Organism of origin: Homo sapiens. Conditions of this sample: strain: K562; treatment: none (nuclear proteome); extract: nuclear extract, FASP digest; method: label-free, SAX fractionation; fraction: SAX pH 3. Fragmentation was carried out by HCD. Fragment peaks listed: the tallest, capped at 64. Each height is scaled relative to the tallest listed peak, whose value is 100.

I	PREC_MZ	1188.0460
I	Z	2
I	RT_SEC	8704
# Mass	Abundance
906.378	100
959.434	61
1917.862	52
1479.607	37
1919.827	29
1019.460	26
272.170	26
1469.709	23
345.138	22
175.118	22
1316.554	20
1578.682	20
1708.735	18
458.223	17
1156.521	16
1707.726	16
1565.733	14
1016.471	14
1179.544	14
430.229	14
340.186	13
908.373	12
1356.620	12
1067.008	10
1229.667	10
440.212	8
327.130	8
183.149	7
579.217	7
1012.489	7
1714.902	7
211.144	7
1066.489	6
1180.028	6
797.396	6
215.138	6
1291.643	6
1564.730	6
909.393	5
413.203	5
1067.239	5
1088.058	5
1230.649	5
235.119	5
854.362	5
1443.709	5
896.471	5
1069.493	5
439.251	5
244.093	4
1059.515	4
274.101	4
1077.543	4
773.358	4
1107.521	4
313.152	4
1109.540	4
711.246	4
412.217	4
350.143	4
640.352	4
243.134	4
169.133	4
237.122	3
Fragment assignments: y1 175.12, int(LP-CO) 183.15, int(LP) 211.14, int(TL) 215.14, int(IE) 243.13, b3 244.09, int(GDT) 274.10, b4-H2O 327.13, int(PIE) 340.19, b4 345.14, a5 430.23, int(PIEV) 439.25, b5-H2O 440.21, b5 458.22, y4 579.22, b8 797.40, y13(2+) 854.36, b9 896.47, y7 906.38, y15(2+) 959.43, y8 1019.46, y17(2+) 1066.49, y9 1156.52, y10 1316.55, b12 1356.62, b13 1469.71, y11 1479.61, y12 1578.68, y13 1707.73, y13 isotope 1708.74, y15 1917.86
Proposed peptides:
  AGDTLPIEVYC[Carbamidomethyl]HLPVMC[Carbamidomethyl]EDR (0.99)
Theoretical neutral mass: 2374.0756 Da | Precursor neutral mass: 2374.077 Da